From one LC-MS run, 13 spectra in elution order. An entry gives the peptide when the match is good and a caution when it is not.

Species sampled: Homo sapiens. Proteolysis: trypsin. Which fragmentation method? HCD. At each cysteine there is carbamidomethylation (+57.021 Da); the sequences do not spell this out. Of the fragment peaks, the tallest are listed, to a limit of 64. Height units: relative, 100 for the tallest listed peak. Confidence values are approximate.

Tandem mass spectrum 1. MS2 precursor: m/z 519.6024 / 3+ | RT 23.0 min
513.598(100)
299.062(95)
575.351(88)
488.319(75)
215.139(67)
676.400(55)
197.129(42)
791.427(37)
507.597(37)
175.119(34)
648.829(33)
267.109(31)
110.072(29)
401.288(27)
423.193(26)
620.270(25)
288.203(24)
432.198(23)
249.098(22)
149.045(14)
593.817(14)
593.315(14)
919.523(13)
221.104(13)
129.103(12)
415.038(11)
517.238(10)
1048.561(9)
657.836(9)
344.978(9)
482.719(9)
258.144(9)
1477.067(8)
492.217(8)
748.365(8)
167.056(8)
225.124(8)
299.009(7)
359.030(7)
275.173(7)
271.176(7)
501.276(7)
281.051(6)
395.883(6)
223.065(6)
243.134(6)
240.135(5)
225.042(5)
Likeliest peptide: ELQ(deam)HEKDTSSLLR
Certainty: 99%
Modifications: deamidation on Q3
Calculated mass: 1555.7842 Da
Intensity explained: 67%
Bonds covered: 11 of 12
Protein match: RUN and FYVE domain-containing protein 1 (RUFY1, Q96T51)
Measured neutral mass: 1555.785 Da
What each peak is: 110.07 H immonium | 175.12 y1 | 215.14 a2 | 225.12 b2-H2O | 240.14 EK-H2O internal | 243.13 b2 | 258.14 EK internal | 267.11 Q(deam)H internal | 271.18 y2-NH3 | 288.20 y2 | 401.29 y3 | 432.20 b7-H2O++ | 482.72 b8-H2O++ | 488.32 y4 | 513.60 precursor-H2O+++ | 575.35 y5 | 593.32 y10++ | 593.82 y10++ isotope | 620.27 b5-H2O | 648.83 y11-H2O++ | 657.84 y11++ | 676.40 y6 | 748.37 b6-H2O | 791.43 y7 | 919.52 y8 | 1048.56 y9

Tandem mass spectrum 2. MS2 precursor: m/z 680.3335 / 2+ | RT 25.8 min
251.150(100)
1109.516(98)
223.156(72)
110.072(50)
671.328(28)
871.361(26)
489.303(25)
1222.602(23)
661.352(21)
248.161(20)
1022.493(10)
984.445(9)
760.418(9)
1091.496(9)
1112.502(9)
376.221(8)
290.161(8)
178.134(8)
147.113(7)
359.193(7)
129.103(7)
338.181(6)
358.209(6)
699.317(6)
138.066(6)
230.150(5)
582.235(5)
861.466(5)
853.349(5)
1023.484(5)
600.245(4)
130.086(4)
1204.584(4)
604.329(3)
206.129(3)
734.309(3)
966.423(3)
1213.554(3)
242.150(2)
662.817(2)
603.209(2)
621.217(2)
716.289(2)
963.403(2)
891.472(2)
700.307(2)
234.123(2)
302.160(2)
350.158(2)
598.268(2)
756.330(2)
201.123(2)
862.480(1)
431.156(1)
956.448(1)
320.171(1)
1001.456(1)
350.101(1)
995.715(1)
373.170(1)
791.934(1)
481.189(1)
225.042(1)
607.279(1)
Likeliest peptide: HLSCTVGDLQ(deam)TK
Certainty: 85%
Other contenders: other (confidence 15%)
Modifications: deamidation on Q10
Calculated mass: 1358.6500 Da
Intensity explained: 70%
Bonds covered: 5 of 11
Protein match: RUN and FYVE domain-containing protein 1 (RUFY1, Q96T51)
Measured neutral mass: 1358.652 Da
What each peak is: 110.07 H immonium | 129.10 y1-H2O | 130.09 y1-NH3 | 147.11 y1 | 201.12 LS internal | 223.16 a2 | 230.15 y2-H2O | 248.16 y2 | 251.15 b2 | 320.17 b3-H2O | 338.18 b3 | 359.19 y3-H2O | 373.17 TVGD internal | 598.27 b11-H2O++ | 607.28 b11++ | 671.33 precursor-H2O++ | 1022.49 y9 | 1091.50 y10-H2O | 1109.52 y10 | 1112.50 b10 | 1204.58 y11-H2O | 1213.55 b11 | 1222.60 y11

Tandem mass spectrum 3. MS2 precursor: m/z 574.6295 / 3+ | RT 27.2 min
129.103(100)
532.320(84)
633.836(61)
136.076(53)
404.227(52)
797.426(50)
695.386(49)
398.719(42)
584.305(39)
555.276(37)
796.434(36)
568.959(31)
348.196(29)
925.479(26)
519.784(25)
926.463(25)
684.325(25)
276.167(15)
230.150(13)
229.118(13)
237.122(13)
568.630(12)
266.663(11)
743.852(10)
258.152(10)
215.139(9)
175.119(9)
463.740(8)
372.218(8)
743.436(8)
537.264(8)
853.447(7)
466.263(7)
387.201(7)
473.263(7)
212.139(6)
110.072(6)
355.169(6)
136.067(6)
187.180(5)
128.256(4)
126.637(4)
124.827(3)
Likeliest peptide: (pyro)-QDTKVELETYKQTR
Certainty: 99%
Modifications: cyclisation to pyroglutamate on the N-terminus
Calculated mass: 1720.8632 Da
Intensity explained: 70%
Bonds covered: 10 of 13
Protein match: RUN and FYVE domain-containing protein 1 (RUFY1, Q96T51)
Measured neutral mass: 1720.867 Da
What each peak is: 136.08 Y immonium | 175.12 y1 | 212.14 TK-H2O internal | 229.12 VE internal | 230.15 TK internal | 266.66 y4++ | 276.17 y2 | 348.20 y5++ | 387.20 y3-NH3 | 398.72 y6++ | 404.23 y3 | 519.78 y8++ | 532.32 y4 | 537.26 b5-H2O | 555.28 b5 | 568.63 precursor-H2O+++ | 568.96 precursor-NH3+++ | 584.31 y9++ | 633.84 y10++ | 684.33 b6 | 695.39 y5 | 796.43 y6 | 925.48 y7

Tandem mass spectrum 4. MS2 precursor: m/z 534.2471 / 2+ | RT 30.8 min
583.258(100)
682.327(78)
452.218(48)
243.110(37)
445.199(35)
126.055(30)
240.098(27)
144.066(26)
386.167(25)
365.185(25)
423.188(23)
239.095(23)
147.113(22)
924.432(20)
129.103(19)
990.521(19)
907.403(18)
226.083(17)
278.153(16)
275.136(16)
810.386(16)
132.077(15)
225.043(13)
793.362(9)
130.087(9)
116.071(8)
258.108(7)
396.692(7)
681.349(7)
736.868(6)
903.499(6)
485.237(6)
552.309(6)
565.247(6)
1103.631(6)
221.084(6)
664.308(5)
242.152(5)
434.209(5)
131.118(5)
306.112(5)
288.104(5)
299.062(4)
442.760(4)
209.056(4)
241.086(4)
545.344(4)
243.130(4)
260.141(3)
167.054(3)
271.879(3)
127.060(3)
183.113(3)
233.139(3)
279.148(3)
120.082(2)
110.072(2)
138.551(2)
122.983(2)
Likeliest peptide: (ac)-TNQVMSSMK
Certainty: 99%
Modifications: acetylation on the N-terminus
Calculated mass: 1066.4787 Da
Intensity explained: 66%
Bonds covered: 8 of 8
Protein match: RUN and FYVE domain-containing protein 1 (RUFY1, Q96T51)
Measured neutral mass: 1066.480 Da
What each peak is: 116.07 a1 | 129.10 y1-H2O | 130.09 y1-NH3 | 144.07 b1 | 147.11 y1 | 240.10 b2-H2O | 241.09 b2-NH3 | 243.11 NQ internal | 258.11 b2 | 260.14 y2-H2O | 278.15 y2 | 288.10 MSS-H2O internal | 306.11 MSS internal | 365.19 y3 | 386.17 b3 | 396.69 y7-H2O++ | 434.21 y4-H2O | 452.22 y4 | 485.24 b4 | 565.25 y5-H2O | 583.26 y5 | 664.31 y6-H2O | 682.33 y6 | 793.36 y7-NH3 | 810.39 y7 | 907.40 y8-NH3 | 924.43 y8

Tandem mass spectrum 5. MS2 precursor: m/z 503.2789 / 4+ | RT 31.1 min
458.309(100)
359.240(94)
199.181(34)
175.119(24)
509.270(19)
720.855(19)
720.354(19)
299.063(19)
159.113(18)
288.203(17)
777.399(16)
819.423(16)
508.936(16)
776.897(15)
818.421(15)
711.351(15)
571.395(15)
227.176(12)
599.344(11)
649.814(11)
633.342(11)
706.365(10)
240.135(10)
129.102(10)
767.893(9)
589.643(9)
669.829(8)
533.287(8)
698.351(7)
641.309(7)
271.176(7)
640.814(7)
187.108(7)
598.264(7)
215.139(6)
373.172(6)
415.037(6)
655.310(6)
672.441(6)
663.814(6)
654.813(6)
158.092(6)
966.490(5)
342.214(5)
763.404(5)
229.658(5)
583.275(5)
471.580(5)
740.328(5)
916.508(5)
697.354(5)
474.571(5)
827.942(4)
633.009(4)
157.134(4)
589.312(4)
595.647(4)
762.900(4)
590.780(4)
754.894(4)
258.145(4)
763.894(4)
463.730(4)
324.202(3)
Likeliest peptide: LLEKDTHEKQ(deam)DTLVALR
Certainty: 99%
Modifications: deamidation on Q10
Calculated mass: 2009.0793 Da
Intensity explained: 64%
Bonds covered: 13 of 16
Protein match: RUN and FYVE domain-containing protein 1 (RUFY1, Q96T51)
Measured neutral mass: 2009.086 Da
What each peak is: 158.09 y1-NH3 | 175.12 y1 | 199.18 a2 | 215.14 TL internal | 227.18 b2 | 229.66 y4++ | 240.14 EK-H2O internal | 258.15 EK internal | 271.18 y2-NH3 | 288.20 y2 | 342.21 y3-NH3 | 359.24 y3 | 373.17 EKD internal | 458.31 y4 | 571.40 y5 | 599.34 b5 | 633.01 y16+++ | 669.83 b11++ | 672.44 y6 | 711.35 b12-H2O++ | 720.35 b12++ | 720.86 b12++ isotope | 754.89 y13-H2O++ | 763.89 y13++ | 767.89 b13-H2O++ | 776.90 b13++ | 777.40 b13++ isotope | 827.94 y14++ | 916.51 y8 | 966.49 b8

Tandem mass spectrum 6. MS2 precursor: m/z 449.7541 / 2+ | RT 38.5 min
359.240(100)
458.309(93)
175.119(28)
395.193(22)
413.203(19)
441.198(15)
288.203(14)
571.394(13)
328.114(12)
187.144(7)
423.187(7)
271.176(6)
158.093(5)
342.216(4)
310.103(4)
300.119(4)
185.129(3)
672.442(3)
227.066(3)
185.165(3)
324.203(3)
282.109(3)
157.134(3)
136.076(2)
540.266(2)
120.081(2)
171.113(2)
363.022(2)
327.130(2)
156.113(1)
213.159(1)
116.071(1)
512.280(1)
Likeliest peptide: (pyro)-QDTLVALR
Certainty: 99%
Modifications: cyclisation to pyroglutamate on the N-terminus
Calculated mass: 897.4920 Da
Intensity explained: 88%
Bonds covered: 6 of 7
Protein match: RUN and FYVE domain-containing protein 1 (RUFY1, Q96T51)
Measured neutral mass: 897.494 Da
What each peak is: 157.13 AL-CO internal | 158.09 y1-NH3 | 171.11 VA internal | 175.12 y1 | 185.13 AL internal | 185.17 LV-CO internal | 213.16 LV internal | 227.07 b2 | 271.18 y2-NH3 | 288.20 y2 | 300.12 a3 | 310.10 b3-H2O | 328.11 b3 | 342.22 y3-NH3 | 359.24 y3 | 413.20 a4 | 423.19 b4-H2O | 441.20 b4 | 458.31 y4 | 540.27 b5 | 571.39 y5 | 672.44 y6

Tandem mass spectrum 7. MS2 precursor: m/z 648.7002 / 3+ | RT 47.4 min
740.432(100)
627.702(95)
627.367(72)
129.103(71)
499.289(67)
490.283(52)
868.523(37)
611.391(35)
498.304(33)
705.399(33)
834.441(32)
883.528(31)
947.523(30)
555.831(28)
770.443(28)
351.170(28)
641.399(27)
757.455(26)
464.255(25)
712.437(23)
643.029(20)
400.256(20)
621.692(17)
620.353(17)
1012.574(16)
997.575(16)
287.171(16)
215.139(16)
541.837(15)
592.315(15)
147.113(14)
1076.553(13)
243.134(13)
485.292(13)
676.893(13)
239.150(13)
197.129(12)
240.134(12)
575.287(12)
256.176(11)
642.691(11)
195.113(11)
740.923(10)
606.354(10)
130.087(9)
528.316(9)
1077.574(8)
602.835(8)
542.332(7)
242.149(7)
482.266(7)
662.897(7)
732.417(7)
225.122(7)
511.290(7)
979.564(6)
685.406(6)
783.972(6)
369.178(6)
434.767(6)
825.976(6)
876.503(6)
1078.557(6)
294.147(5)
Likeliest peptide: VRLELEKELELQIGM(ox)K
Certainty: 99%
Modifications: oxidation on M15
Calculated mass: 1943.0761 Da
Intensity explained: 85%
Bonds covered: 13 of 15
Protein match: RUN and FYVE domain-containing protein 1 (RUFY1, Q96T51)
Measured neutral mass: 1943.079 Da
What each peak is: 129.10 y1-H2O | 130.09 y1-NH3 | 147.11 y1 | 215.14 LE-CO internal | 225.12 LE-H2O internal | 239.15 b2-NH3 | 242.15 LQ internal | 243.13 LE internal | 256.18 b2 | 287.17 y3-CH4SO | 294.15 y2 | 351.17 y3 | 400.26 y4-CH4SO | 434.77 b7++ | 464.26 y4 | 490.28 b8-H2O++ | 498.30 b4 | 499.29 b8++ | 528.32 y5-CH4SO | 555.83 b9++ | 575.29 y5-NH3 | 592.32 y5 | 602.84 y10++ | 611.39 b5 | 620.35 b10++ | 627.37 precursor-CH4SO+++ | 627.70 precursor-CH4SO+++ isotope | 641.40 y6-CH4SO | 642.69 precursor-H2O+++ | 643.03 precursor-NH3+++ | 676.89 b11++ | 705.40 y6 | 712.44 a6 | 732.42 b12-NH3++ | 740.43 b6 | 740.92 b12++ | 770.44 y7-CH4SO | 825.98 b14++ | 834.44 y7 | 868.52 b7 | 883.53 y8-CH4SO | 947.52 y8 | 979.56 b8-H2O | 997.58 b8 | 1012.57 y9-CH4SO

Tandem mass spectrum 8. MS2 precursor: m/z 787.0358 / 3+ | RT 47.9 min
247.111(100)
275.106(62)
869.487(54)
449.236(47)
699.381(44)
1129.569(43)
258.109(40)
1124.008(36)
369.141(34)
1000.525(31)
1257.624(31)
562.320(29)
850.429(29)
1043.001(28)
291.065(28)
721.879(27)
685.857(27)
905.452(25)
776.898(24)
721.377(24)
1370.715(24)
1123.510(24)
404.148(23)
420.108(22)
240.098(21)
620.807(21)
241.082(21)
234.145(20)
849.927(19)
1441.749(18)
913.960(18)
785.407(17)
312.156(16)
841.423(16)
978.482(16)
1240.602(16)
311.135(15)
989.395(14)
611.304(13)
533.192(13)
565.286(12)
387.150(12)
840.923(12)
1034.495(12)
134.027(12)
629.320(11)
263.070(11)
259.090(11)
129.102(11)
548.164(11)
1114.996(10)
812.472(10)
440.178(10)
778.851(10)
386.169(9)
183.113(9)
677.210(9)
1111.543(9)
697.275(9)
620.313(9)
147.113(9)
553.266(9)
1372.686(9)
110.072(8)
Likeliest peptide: ICEEQEQALQEMGLHLSQSK selected as M+1
Certainty: 50%
Other contenders: ICEEQ(deam)EQALQEMGLHLSQSK (confidence 40%)
Deamidation and a 13C precursor both add about 1 Da.
Protein match: RUN and FYVE domain-containing protein 1 (RUFY1, Q96T51)
Measured neutral mass: 2358.086 Da (M+1 peak)
What each peak is under the best match: 110.07 H immonium | 129.10 y1-H2O | 147.11 y1 | 234.15 y2 | 240.10 EQ-H2O internal | 258.11 EQ internal | 369.14 EEQ-H2O internal | 386.17 QEQ internal | 387.15 EEQ internal | 449.24 y4 | 562.32 y5 | 565.29 y10++ | 620.31 y11-H2O++ | 620.81 y11-NH3++ | 629.32 y11++ | 685.86 y12++ | 699.38 y6 | 721.38 y13++ | 721.88 y13++ isotope | 776.90 y14-NH3++ | 785.41 y14++ | 812.47 y7 | 840.92 y15-H2O++ | 841.42 y15-NH3++ | 849.93 y15++ | 850.43 y15++ isotope | 869.49 y8 | 905.45 y16-NH3++ | 913.96 y16++ | 978.48 y17++ | 1000.53 y9 | 1034.50 y18-NH3++ | 1043.00 y18++ | 1129.57 y10 | 1240.60 y11-NH3 | 1257.62 y11 | 1370.72 y12 | 1441.75 y13

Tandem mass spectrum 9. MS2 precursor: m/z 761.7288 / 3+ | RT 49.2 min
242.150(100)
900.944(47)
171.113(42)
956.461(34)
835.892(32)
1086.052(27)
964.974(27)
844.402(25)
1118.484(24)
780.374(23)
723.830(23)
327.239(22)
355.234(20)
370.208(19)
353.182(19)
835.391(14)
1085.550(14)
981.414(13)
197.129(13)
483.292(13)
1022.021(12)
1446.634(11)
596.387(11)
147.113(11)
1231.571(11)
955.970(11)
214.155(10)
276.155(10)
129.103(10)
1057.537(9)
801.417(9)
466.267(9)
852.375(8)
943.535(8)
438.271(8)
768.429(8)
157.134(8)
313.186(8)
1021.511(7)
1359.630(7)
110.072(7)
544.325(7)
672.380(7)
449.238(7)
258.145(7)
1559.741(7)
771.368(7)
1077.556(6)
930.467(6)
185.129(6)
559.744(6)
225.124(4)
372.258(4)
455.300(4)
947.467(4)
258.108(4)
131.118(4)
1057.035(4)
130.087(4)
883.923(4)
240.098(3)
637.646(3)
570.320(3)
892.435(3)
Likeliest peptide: IGALQLQLSQLHEQ(deam)CSSLEK
Certainty: 99%
Modifications: deamidation on Q14
Calculated mass: 2282.1576 Da
Intensity explained: 80%
Bonds covered: 15 of 19
Protein match: RUN and FYVE domain-containing protein 1 (RUFY1, Q96T51)
Measured neutral mass: 2282.165 Da
What each peak is: 110.07 H immonium | 129.10 y1-H2O | 130.09 y1-NH3 | 147.11 y1 | 157.13 AL-CO internal | 171.11 b2 | 185.13 AL internal | 214.16 a3 | 242.15 b3 | 258.15 y2-H2O | 276.16 y2 | 313.19 ALQ internal | 327.24 a4 | 355.23 b4 | 370.21 QLQ internal | 455.30 a5 | 466.27 b5-NH3 | 483.29 b5 | 559.74 y9++ | 723.83 y12++ | 771.37 y13-H2O++ | 780.37 y13++ | 835.39 y14-H2O++ | 835.89 y14-NH3++ | 844.40 y14++ | 852.38 y7 | 892.44 y15-NH3++ | 900.94 y15++ | 955.97 y16-H2O++ | 956.46 y16-NH3++ | 964.97 y16++ | 981.41 y8 | 1021.51 y17++ | 1057.04 y18++ | 1085.55 y19++ | 1086.05 y19++ isotope | 1118.48 y9 | 1231.57 y10 | 1359.63 y11 | 1559.74 y13

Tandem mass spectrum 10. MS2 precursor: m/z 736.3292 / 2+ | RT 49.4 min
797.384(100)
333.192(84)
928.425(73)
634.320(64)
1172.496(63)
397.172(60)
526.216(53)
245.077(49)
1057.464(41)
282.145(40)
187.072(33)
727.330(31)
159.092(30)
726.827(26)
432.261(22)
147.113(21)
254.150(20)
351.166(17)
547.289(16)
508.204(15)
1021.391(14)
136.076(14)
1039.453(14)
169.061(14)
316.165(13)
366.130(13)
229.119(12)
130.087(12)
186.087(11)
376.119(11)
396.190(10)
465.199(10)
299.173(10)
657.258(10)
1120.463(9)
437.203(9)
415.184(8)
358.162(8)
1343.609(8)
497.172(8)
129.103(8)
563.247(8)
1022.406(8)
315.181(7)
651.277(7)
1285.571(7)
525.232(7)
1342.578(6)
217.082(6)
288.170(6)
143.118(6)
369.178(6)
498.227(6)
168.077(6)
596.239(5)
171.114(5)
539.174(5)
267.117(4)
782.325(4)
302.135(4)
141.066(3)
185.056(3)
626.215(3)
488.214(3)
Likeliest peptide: QGLDEMYSDVWK selected as M+1
Certainty: 90%
Modifications: none
Calculated mass: 1469.6497 Da
Intensity explained: 85%
Bonds covered: 10 of 11
Protein match: RUN and FYVE domain-containing protein 1 (RUFY1, Q96T51)
Measured neutral mass: 1470.644 Da (M+1 peak)
What each peak is: 129.10 y1-H2O | 130.09 y1-NH3 | 136.08 Y immonium | 143.12 GL-CO internal | 147.11 y1 | 159.09 W immonium | 168.08 b2-H2O | 169.06 b2-NH3 | 171.11 GL internal | 186.09 b2 | 217.08 DE-CO internal | 229.12 LD internal | 245.08 DE internal | 282.15 b3-NH3 | 299.17 b3 | 302.14 SDV internal | 315.18 y2-H2O | 316.17 y2-NH3 | 333.19 y2 | 358.16 LDE internal | 366.13 YSD internal | 376.12 DEM internal | 396.19 b4-H2O | 397.17 b4-NH3 | 415.18 GLDE internal | 432.26 y3 | 465.20 YSDV internal | 488.21 SDVW internal | 497.17 MYSD internal | 525.23 b5-H2O | 526.22 b5-NH3 | 547.29 y4 | 634.32 y5 | 657.26 b6-NH3 | 726.83 precursor-H2O++ | 727.33 precursor-H2O++ isotope | 797.38 y6 | 928.43 y7 | 1021.39 b9-H2O | 1039.45 y8-H2O | 1057.46 y8 | 1120.46 b10-H2O | 1172.50 y9 | 1285.57 y10

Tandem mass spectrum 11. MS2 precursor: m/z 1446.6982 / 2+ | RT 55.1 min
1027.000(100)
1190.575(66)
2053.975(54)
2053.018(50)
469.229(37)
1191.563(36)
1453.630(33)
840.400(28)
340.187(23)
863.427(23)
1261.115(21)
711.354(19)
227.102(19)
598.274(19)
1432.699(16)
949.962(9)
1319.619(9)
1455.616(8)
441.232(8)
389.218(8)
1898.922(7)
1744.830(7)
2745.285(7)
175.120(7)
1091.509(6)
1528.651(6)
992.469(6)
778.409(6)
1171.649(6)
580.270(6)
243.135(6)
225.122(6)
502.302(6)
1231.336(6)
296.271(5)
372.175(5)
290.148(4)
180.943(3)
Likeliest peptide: ELEPELEPGPGPGSALEPGEEFEIVDR
Certainty: 99%
Modifications: none
Calculated mass: 2891.3713 Da
Intensity explained: 70%
Bonds covered: 16 of 26
Protein match: RUN and FYVE domain-containing protein 1 (RUFY1, Q96T51)
Measured neutral mass: 2891.382 Da
What each peak is: 175.12 y1 | 225.12 b2-H2O | 227.10 EP internal | 243.14 b2 | 290.15 y2 | 340.19 LEP internal | 372.18 b3 | 389.22 y3 | 469.23 b4 | 502.30 y4 | 580.27 b5-H2O | 598.27 b5 | 711.35 b6 | 778.41 y6 | 840.40 b7 | 949.96 y18++ | 1027.00 y20++ | 1190.58 y10 | 1261.12 y24++ | 1319.62 y11 | 1432.70 y12 | 1744.83 y16 | 1898.92 y18 | 2053.02 y20

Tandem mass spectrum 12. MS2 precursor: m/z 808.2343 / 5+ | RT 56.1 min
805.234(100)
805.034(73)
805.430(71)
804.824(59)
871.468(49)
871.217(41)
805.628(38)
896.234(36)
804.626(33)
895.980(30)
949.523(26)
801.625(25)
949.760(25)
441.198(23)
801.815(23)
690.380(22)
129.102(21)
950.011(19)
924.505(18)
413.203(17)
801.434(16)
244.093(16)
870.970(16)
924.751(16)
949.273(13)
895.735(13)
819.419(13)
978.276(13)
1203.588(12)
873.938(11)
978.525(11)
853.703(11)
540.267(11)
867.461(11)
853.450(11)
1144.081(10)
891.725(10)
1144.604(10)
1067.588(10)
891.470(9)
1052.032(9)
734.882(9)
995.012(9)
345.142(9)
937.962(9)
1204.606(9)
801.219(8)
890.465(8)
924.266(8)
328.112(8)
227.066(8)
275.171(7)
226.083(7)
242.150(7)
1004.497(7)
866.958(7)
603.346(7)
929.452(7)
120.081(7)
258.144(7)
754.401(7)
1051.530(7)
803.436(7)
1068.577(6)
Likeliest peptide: QDTLVALRQQLEEVKAINLQMFHKAQNAESSLQQK
Certainty: 90%
Modifications: none
Calculated mass: 4036.1164 Da
Intensity explained: 37%
Bonds covered: 14 of 34
Protein match: RUN and FYVE domain-containing protein 1 (RUFY1, Q96T51)
Measured neutral mass: 4036.135 Da
What each peak is: 120.08 F immonium | 129.10 y1-H2O | 226.08 b2-H2O | 227.07 b2-NH3 | 244.09 b2 | 258.14 y2-NH3 | 275.17 y2 | 328.11 b3-NH3 | 345.14 b3 | 441.20 b4-NH3 | 540.27 b5-NH3 | 603.35 y5 | 690.38 y6 | 734.88 y13++ | 754.40 b13-NH3++ | 803.44 b14-H2O++ | 804.63 precursor-H2O^5 | 804.82 precursor-NH3^5 | 805.43 y21+++ | 819.42 y7 | 873.94 y15++ | 890.47 y8 | 891.47 y8 isotope | 929.45 y16-NH3++ | 937.96 y16++ | 1004.50 y9 | 1051.53 y18++ | 1052.03 y18++ isotope | 1203.59 y11

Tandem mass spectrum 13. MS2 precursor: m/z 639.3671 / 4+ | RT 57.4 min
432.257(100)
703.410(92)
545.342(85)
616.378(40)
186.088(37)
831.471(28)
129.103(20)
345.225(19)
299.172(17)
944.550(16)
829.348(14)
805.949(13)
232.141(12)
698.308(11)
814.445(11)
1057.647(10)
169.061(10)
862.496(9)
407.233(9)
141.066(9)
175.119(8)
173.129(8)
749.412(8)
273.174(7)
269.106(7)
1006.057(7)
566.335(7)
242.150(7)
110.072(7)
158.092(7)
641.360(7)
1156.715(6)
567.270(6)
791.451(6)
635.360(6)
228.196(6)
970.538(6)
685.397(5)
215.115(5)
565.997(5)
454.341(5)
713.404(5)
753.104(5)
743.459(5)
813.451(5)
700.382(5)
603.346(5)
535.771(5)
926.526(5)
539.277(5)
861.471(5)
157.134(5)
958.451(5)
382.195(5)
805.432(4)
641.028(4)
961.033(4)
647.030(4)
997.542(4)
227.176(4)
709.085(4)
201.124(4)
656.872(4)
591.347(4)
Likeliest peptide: ANLMHMMKLSIKVLLQSALSLGR
Certainty: 99%
Modifications: none
Calculated mass: 2553.4321 Da
Intensity explained: 82%
Bonds covered: 18 of 22
Protein match: RUN and FYVE domain-containing protein 1 (RUFY1, Q96T51)
Measured neutral mass: 2553.439 Da
What each peak is: 110.07 H immonium | 158.09 a2 | 169.06 b2-NH3 | 173.13 LS-CO internal | 175.12 y1 | 186.09 b2 | 201.12 LS internal | 215.12 y2-NH3 | 227.18 LL internal | 232.14 y2 | 242.15 LQ internal | 269.11 MH internal | 273.17 y5++ | 299.17 b3 | 345.23 y3 | 382.20 LMH internal | 407.23 y8-H2O++ | 432.26 y4 | 454.34 IKVL internal | 535.77 b9++ | 539.28 a5 | 545.34 y5 | 567.27 b5 | 616.38 y6 | 647.03 b17+++ | 685.40 y7-H2O | 698.31 b6 | 703.41 y7 | 709.09 y19+++ | 749.41 b13++ | 805.95 b14++ | 814.45 y8-NH3 | 829.35 b7 | 831.47 y8 | 862.50 b15++ | 926.53 b16++ | 944.55 y9 | 961.03 b17-H2O++ | 1057.65 y10 | 1156.72 y11